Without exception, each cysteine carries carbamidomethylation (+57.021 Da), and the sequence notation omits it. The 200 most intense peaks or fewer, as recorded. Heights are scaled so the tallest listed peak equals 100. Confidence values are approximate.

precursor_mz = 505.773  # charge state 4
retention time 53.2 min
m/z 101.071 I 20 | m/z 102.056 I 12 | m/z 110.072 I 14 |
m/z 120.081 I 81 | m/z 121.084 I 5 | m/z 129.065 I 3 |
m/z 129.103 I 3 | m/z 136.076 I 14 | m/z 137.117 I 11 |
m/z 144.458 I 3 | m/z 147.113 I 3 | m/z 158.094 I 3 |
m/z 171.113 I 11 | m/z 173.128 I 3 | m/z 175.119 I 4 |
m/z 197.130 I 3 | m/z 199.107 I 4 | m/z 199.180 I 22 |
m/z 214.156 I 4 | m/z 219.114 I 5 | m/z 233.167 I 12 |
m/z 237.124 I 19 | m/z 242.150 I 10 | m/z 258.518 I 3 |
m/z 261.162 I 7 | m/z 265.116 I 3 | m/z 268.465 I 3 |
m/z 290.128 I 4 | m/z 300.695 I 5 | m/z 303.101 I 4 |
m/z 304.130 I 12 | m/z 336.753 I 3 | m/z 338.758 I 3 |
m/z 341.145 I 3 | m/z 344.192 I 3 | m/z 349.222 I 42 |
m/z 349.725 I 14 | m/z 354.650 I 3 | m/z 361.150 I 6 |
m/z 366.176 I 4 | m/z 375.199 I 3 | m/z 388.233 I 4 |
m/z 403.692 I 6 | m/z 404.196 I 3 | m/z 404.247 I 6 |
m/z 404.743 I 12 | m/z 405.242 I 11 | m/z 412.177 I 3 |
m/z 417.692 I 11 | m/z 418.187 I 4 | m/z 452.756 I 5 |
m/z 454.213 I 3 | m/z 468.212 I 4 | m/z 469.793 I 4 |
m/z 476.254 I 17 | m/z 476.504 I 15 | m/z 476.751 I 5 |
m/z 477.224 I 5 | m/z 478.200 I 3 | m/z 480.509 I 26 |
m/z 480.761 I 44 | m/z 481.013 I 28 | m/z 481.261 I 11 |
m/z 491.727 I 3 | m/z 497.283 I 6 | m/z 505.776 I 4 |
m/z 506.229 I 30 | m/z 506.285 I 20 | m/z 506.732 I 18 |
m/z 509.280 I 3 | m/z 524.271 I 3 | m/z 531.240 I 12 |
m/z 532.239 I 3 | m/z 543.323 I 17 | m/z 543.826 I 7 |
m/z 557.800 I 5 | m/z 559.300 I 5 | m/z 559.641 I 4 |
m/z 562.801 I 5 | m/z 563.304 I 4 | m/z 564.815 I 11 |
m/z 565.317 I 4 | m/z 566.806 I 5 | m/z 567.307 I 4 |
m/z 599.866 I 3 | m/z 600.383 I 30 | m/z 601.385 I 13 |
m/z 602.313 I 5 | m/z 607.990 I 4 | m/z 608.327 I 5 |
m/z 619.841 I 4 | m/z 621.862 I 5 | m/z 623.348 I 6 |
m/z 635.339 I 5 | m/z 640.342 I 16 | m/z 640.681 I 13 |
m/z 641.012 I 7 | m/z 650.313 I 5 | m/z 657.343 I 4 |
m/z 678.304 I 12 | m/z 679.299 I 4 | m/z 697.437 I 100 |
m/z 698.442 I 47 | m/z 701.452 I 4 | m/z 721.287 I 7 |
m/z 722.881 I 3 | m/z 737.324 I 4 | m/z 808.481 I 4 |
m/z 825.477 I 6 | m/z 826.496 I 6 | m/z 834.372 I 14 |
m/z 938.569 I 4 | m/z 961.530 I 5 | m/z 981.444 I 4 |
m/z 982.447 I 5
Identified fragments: 175.119 y1, 600.383 y5, 300.695 y5^2, 697.437 y6, 349.222 y6^2, 938.569 y8, 469.793 y8^2, 543.323 y9^2, 599.866 y10^2, 607.990 y15^3, 640.342 y16^3, 480.509 y16^4, 199.107 b2, 290.128 b5^2, 354.650 b6^2, 468.212 b8^2, 158.094 y1-NH3, 404.247 y7-H2O^2, 404.743 y7-NH3^2, 171.113 a2, 214.156 internal LQ-CO, 233.167 internal LF-CO, 242.150 internal LQ, 261.162 internal LF, 341.145 internal PEN, 375.199 internal NLF, 478.200 internal PENH, 721.287 internal PENHEN, 101.071 imm Q, 102.056 imm E, 110.072 imm H, 120.081 imm F, 121.084 imm F 13C, 349.725 y6^2 13C, 405.242 y7-NH3^2 13C, 480.761 y16^4 13C, 481.013 y16^4 13C2, 481.261 y16^4 13C3, 543.826 y9^2 13C, 601.385 y5 13C, 608.327 y15^3 13C, 640.681 y16^3 13C, 641.012 y16^3 13C2, 698.442 y6 13C
Assignment: TPENHENLFLQPPKLSR (0.99)
PTMs: none | Monoisotopic mass: 2019.0538 Da | Matched intensity: 59% | Backbone bonds with an ion: 10 of 16 | Protein match: Lysine-specific demethylase 3B (KDM3B, Q7LBC6) | Species: Homo sapiens | Order not fixed by the main ion series: E3-H5, L10-Q11, P13-S16

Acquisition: The sample derives from Homo sapiens. The sample: extract: whole proteome; method: triplex SILAC (light/medium/heavy), basic reversed-phase fractionation, Q Exactive; silac mix: light DMSO, medium lenalidomide 1 uM, heavy lenalidomide 10 uM; fraction: 11. Protease used: trypsin. MS/MS fragmentation: HCD.